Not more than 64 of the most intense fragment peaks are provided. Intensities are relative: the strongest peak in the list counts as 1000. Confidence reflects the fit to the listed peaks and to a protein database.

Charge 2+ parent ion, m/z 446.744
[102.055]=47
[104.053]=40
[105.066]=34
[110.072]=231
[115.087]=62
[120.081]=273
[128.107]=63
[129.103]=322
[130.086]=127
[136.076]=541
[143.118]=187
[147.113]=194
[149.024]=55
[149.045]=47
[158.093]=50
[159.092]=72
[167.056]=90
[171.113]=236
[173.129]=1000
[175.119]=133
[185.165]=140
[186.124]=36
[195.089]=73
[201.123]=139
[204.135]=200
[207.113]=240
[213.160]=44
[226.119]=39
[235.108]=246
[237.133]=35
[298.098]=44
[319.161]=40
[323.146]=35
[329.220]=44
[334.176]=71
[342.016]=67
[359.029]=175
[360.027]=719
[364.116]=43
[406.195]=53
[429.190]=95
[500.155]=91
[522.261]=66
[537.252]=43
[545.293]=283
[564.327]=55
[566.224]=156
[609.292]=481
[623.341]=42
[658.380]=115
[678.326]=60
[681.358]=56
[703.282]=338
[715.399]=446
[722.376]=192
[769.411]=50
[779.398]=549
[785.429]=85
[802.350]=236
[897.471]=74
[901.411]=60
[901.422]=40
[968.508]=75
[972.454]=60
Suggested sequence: LGLSEM(+15.99)VK
Match confidence: 0.99
Modified residues: oxidation on M6 | Share of listed intensity explained: 34% | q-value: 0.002 | Source protein: Aminopeptidase, putative (Tb10.61.1870, Q387N9) | Measured neutral mass: 891.473 Da | Order not fixed by the main ion series: E5-V7
Peak annotations: 147.113 -> y1; 522.261 -> y4; 609.292 -> y5; 722.376 -> y6; 779.398 -> y7; 171.113 -> b2; 129.103 -> y1-18; 130.086 -> y1-17; 329.220 -> y3-64; 545.293 -> y5-64; 658.380 -> y6-64; 715.399 -> y7-64; 143.118 -> a2; 364.116 -> internal SEM(+15.99); 102.055 -> imm E; 104.053 -> imm M

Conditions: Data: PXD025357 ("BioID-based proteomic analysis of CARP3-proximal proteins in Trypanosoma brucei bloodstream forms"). Species: Trypanosoma brucei. The sample: material: cells; time: bloodstream form. Proteins were digested with trypsin. Spectra were acquired on Q Exactive. Fragment peaks have been charge-reduced to 1+ wherever their charge could be determined.